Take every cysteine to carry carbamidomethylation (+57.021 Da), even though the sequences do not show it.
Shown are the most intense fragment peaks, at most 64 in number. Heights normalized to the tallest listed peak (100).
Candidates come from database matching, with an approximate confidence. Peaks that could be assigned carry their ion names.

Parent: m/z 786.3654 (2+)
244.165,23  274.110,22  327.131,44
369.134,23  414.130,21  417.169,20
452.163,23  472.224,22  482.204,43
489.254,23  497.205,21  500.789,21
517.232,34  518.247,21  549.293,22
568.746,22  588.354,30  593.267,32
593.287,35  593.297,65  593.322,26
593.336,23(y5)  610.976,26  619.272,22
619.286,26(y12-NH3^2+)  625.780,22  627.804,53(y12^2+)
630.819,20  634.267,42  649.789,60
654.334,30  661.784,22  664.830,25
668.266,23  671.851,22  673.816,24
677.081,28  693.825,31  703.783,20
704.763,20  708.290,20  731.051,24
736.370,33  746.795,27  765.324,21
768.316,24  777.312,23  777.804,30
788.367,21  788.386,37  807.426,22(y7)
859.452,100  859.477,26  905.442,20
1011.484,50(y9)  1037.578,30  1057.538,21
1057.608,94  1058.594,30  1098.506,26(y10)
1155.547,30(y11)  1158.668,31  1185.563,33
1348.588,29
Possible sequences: {"DAMVGSGM[+15.9949]DVMTITK": 0.90}
Cleavages seen: 6 of 14 | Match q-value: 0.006 | Protein match: proteasome endopeptidase complex (NEF87_002449, A0ABY6HRM8) | Location: 178-192 | Species: Candidatus Lokiarchaeum | Order not fixed by the main ion series: D1-M3, G7-M8, D9-V10, M11-K15

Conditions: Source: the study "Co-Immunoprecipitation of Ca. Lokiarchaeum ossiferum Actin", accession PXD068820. The sample is from Candidatus Lokiarchaeum ossiferum. Sample details: material: formaldehyde-crosslinked cell lysate; treatment: IgG beads (control); extract: immunoprecipitation, on-bead digest. The sample was digested using trypsin. Acquisition instrument: timsTOF HT.